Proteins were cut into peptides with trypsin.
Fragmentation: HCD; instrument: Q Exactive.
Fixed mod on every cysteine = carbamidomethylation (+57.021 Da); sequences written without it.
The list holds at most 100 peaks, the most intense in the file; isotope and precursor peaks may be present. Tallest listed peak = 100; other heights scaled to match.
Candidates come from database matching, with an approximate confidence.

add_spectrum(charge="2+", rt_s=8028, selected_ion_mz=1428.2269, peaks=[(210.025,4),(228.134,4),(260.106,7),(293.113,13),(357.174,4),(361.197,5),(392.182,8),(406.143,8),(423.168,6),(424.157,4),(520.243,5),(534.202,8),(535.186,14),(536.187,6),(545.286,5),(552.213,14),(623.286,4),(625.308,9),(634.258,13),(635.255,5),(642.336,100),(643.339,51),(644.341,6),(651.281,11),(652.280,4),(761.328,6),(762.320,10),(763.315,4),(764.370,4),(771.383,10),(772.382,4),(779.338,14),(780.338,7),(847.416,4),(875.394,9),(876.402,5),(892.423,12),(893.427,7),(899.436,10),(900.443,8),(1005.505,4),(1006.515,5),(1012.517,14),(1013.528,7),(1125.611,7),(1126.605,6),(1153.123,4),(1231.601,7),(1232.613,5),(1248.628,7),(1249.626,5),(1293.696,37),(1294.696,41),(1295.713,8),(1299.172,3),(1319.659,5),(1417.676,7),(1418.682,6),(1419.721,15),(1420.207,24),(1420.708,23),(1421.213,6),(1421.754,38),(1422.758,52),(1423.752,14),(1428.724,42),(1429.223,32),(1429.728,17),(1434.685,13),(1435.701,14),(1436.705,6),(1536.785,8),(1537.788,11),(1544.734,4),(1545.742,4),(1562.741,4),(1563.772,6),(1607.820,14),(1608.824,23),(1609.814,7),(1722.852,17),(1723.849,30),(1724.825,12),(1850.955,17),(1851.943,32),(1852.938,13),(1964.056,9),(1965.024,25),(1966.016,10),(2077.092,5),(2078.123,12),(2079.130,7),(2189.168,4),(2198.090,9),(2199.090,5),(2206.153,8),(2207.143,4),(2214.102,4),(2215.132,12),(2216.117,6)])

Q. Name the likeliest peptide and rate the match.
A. QMYEVQILKDADGAPALLQEPPSWR, probability 0.99

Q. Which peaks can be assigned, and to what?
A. 228.134 = internal VQ; 260.106 = b2; 293.113 = internal YE; 357.174 = internal EVQ; 361.197 = y2; 392.182 = internal YEV; 406.143 = b3-NH3; 423.168 = b3; 424.157 = internal MYE; 520.243 = internal YEVQ; 534.202 = b4-H2O; 535.186 = b4-NH3; 536.187 = b4-NH3 iso1; 545.286 = y4; 552.213 = b4; 623.286 = a5; 625.308 = y5-NH3; 634.258 = b5-NH3; 642.336 = y5; 643.339 = y5 iso1; 644.341 = y5 iso2; 651.281 = b5; 652.280 = b5 iso1; 761.328 = b6-H2O; 762.320 = b6-NH3; 771.383 = y6; 772.382 = y6 iso1; 779.338 = b6; 780.338 = b6 iso1; 875.394 = b7-NH3; 876.402 = b7-NH3 iso1; 892.423 = b7; 893.427 = b7 iso1; 899.436 = y7; 900.443 = y7 iso1; 1005.505 = b8; 1006.515 = b8 iso1; 1012.517 = y8; 1013.528 = y8 iso1; 1125.611 = y9; 1231.601 = b10-NH3; 1232.613 = b10-NH3 iso1; 1248.628 = b10; 1249.626 = b10 iso1; 1293.696 = y11; 1294.696 = y11 iso1; 1319.659 = b11; 1417.676 = b12-NH3; 1418.682 = b12-NH3 iso1; 1419.721 = prec-NH3(2+); 1421.754 = y13; 1422.758 = y13 iso1; 1423.752 = y13 iso2; 1434.685 = b12; 1536.785 = y14; 1537.788 = y14 iso1; 1544.734 = b14-H2O; 1545.742 = b14-NH3; 1562.741 = b14; 1607.820 = y15; 1608.824 = y15 iso1; 1609.814 = y15 iso2; 1722.852 = y16; 1723.849 = y16 iso1; 1850.955 = y17; 1851.943 = y17 iso1; 1852.938 = y17 iso2; 1964.056 = y18; 2077.092 = y19; 2214.102 = b20

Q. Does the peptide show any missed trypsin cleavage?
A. Yes; the enzyme missed 1, after K9.